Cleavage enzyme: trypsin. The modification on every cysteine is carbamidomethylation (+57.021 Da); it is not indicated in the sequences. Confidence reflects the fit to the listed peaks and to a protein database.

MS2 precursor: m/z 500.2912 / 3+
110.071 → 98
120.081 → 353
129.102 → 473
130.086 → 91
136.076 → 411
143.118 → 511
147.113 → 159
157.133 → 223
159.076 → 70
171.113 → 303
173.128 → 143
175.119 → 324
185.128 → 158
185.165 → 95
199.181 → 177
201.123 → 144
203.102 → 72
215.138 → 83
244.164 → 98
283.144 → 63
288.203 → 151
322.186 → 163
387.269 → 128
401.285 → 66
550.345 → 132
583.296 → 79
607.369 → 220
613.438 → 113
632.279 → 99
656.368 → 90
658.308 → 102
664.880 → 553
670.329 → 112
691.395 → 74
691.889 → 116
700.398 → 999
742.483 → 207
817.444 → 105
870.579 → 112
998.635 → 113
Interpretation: VADNTGAKELLVIR
Certainty: very high, 99%
Also possible: none in contention
Elemental formula: C65H115N19O21
Monoisotopic mass: 1497.8515 Da
Intensity explained: 54%
Bonds covered: 11 of 13
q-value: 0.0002
Residues the ladder does not order: G6-A7
Ion assignments: 143.118 is a2, 159.076 is int(TG), 171.113 is b2, 175.119 is y1, 288.203 is y2, 387.269 is y3, 550.345 is y10 2+, 607.369 is y11 2+, 613.438 is y5, 656.368 is y12-NH3 2+, 664.880 is y12 2+, 691.395 is y13-H2O 2+, 691.889 is y13-NH3 2+, 700.398 is y13 2+, 742.483 is y6, 870.579 is y7, 998.635 is y9